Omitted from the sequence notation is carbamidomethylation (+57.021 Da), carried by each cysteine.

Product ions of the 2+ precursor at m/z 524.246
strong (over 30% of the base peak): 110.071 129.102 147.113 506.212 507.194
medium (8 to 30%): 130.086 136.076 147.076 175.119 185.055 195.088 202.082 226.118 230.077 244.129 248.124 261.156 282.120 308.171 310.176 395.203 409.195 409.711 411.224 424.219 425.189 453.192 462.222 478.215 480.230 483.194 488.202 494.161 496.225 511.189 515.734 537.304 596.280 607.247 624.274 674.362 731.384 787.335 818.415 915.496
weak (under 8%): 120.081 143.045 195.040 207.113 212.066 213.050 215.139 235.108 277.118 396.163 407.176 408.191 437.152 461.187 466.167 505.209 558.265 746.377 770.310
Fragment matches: 147.113 = y1, 261.156 = y2, 424.219 = y3, 537.304 = y4, 674.362 = y5, 731.384 = y6, 818.415 = y7, 409.711 = y7(2+), 230.077 = b2, 511.189 = b5, 624.274 = b6, 787.335 = b7, 129.102 = y1-H2O, 130.086 = y1-NH3, 244.129 = y2-NH3, 212.066 = b2-H2O, 213.050 = b2-NH3, 494.161 = b5-NH3, 607.247 = b6-NH3, 770.310 = b7-NH3, 202.082 = a2, 483.194 = a5, 596.280 = a6, 515.734 = precursor-NH3(2+), 282.120 = int(SGH), 308.171 = int(GHI), 395.203 = int(SGHI), 396.163 = int(NSGH), 110.071 = immonium H, 136.076 = immonium Y
ID: DNSGHIYNK, probability 0.99
PTMs: none; Protein match: TMEM9 domain family member B (TMEM9B, F6RMD1); Protein positions: 97-105; Observed mass: 1046.477 Da; Order not shown by the fragments: D1-N2

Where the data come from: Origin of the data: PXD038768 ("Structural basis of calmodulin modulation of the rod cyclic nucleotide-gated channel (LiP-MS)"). Sample species: Bos taurus. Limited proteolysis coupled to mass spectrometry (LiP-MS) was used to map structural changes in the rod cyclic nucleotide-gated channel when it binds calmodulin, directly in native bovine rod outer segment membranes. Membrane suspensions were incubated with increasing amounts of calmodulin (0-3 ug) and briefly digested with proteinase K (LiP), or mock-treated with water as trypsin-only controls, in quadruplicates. Conditions of this sample: material: rod outer segment membranes. Proteolytic enzyme: trypsin. Fragmentation: HCD; instrument: Orbitrap Exploris 480.